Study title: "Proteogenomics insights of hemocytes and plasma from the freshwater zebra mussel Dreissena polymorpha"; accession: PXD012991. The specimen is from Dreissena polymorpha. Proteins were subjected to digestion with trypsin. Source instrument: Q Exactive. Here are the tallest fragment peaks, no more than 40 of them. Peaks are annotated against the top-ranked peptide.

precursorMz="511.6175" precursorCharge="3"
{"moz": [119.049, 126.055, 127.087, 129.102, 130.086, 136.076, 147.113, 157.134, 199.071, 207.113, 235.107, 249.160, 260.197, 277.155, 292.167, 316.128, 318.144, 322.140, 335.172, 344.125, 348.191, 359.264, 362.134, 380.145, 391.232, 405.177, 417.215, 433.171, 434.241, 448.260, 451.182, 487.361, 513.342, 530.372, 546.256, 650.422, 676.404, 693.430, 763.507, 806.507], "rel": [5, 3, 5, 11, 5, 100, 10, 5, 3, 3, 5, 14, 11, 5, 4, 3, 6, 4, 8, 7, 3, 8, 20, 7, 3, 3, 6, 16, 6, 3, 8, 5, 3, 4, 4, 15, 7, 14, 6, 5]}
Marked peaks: 147.113: y1 +K | 260.197: y2 +L | 359.264: y3 +V | 530.372: y4 +K[+43.0058] | 693.430: y5 +Y | 806.507: y6 +I | 380.145: b3 +ESY | 451.182: b4 +A | 129.102: y1-H2O | 130.086: y1-NH3 | 513.342: y4-NH3 | 676.404: y5-NH3 | 199.071: b2-H2O | 362.134: b3-H2O | 433.171: b4-H2O | 546.256: b5-H2O | 207.113: internal YA-CO | 235.107: internal YA | 249.160: internal IY-CO | 277.155: internal IY | 322.140: internal SYA | 335.172: internal YK[+43.0058] | 348.191: internal YAI | 434.241: internal YK[+43.0058]V | 136.076: imm(Y)
Potential peptides:
* ESYAIYIYK[+43.0058]VLK (confidence 0.90)
Formula: C74H113N15O20 | Calculated mass: 1531.8286 Da | Error: +1.3 ppm | Intensity explained: 78% | Cleavages seen: 8 of 11 | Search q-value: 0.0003 | Order not shown by the fragments: E1-Y3, I5-Y6